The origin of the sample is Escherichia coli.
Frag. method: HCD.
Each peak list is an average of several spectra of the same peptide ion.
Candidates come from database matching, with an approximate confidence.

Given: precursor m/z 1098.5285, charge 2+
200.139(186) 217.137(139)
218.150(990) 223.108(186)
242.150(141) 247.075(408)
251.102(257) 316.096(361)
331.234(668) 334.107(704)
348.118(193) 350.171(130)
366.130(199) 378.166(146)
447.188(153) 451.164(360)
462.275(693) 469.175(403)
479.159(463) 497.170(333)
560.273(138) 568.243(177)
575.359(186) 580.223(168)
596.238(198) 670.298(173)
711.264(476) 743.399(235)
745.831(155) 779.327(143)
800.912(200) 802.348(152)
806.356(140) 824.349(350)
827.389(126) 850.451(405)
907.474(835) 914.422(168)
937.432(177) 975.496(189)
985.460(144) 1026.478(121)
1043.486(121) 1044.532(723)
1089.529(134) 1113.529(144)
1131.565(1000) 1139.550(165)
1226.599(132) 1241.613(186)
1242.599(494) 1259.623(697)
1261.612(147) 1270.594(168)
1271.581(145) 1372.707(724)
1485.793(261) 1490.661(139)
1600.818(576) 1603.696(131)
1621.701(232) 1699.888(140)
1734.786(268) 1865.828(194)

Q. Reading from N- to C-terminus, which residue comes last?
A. K = lysine.

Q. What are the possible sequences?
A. MDSYVDLLQSHGGSMIMLAK
Estimated confidence: 99%

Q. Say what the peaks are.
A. 200.139 (y2-H2O) | 218.150 (y2) | 223.108 (internal SY-CO) | 242.150 (internal LQ) | 247.075 (b2) | 251.102 (internal SY) | 316.096 (b3-H2O) | 331.234 (y3) | 334.107 (b3) | 348.118 (internal DSY-H2O) | 350.171 (internal SYV) | 366.130 (internal DSY) | 378.166 (internal YVD) | 462.275 (y4) | 469.175 (a4) | 479.159 (b4-H2O) | 497.170 (b4) | 568.243 (a5) | 575.359 (y5) | 596.238 (b5) | 711.264 (b6) | 743.399 (y14²⁺) | 745.831 (b14²⁺) | 800.912 (y15²⁺) | 802.348 (b15-H2O²⁺) | 824.349 (b7) | 850.451 (y8) | 907.474 (y9) | 937.432 (b8) | 975.496 (y18²⁺) | 1044.532 (y10) | 1089.529 (prec-H2O²⁺) | 1131.565 (y11) | 1241.613 (y12-H2O) | 1242.599 (y12-NH3) | 1259.623 (y12) | 1271.581 (b11-H2O) | 1372.707 (y13) | 1485.793 (y14) | 1490.661 (b14) | 1600.818 (y15) | 1603.696 (b15-H2O) | 1621.701 (b15) | 1699.888 (y16) | 1734.786 (b16) | 1865.828 (b17)

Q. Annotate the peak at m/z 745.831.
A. m/z 745.831 represents b14²⁺, namely the first 14 residues (MDSYVDLLQSHGGS), charge 2+.

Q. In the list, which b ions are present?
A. b2, b3, b4, b5, b6, b7, b8, b14, b15, b16 and b17.

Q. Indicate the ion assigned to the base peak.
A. m/z 1131.565 is due to y11, that is, the last 11 residues (SHGGSMIMLAK), charge 1+.